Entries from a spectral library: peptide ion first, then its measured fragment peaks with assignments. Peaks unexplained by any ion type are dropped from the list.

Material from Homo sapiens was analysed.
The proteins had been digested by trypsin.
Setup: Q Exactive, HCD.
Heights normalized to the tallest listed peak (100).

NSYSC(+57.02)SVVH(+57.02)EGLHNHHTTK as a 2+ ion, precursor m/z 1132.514
174.09(27) a2;
202.08(33) b2;
239.11(74) HT internal;
252.11(49) HN internal;
275.12(32) HH internal;
347.13(65) b3-H2O;
349.21(24) y3;
365.14(65) b3;
434.17(54) b4-H2O;
452.17(24) b4;
468.26(72) y4-H2O;
486.27(94) y4;
605.32(22) y5-H2O;
623.32(62) y5;
737.37(56) y6;
1026.52(27) y9-H2O;
1027.52(27) y9-H2O iso1;
1044.53(95) y9;
1050.96(23) b18-NH3++;
1091.46(62) b9;
1123.50(22) prec-H2O++;
1124.01(78) prec-NH3++;
1173.58(30) y10;
1220.50(55) b10;
1350.63(51) y11-NH3;
1367.66(100) y11;
1390.61(26) b12;
1466.74(52) y12
Confidence in the match: 90%